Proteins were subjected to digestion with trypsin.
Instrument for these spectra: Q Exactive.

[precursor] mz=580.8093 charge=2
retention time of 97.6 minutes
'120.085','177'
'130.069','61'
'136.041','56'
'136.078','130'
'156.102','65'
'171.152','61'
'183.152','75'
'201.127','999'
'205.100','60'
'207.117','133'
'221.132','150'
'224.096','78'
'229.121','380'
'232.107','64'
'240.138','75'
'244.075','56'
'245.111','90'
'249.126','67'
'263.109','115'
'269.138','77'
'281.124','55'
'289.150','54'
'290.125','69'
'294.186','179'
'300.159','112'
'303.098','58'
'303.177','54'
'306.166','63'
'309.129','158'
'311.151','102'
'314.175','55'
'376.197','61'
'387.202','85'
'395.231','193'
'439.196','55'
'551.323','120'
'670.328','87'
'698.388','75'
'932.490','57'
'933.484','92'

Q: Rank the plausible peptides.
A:
1. DIAYFGVTFK (prob. 0.99)

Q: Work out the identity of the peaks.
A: [(294.186, "y2 +FK"), (395.231, "y3 +T"), (551.323, "y5 +GV"), (698.388, "y6 +F"), (932.490, "y8 +AY"), (229.121, "b2 +DI"), (300.159, "b3 +A"), (201.127, "a2"), (205.100, "internal FG"), (221.132, "internal TF-CO"), (249.126, "internal TF"), (439.196, "internal AYFG"), (136.078, "Imm-Y")]

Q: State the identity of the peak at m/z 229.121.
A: m/z 229.121 is assigned as b2, that is, the first 2 residues (DI), charge 1+.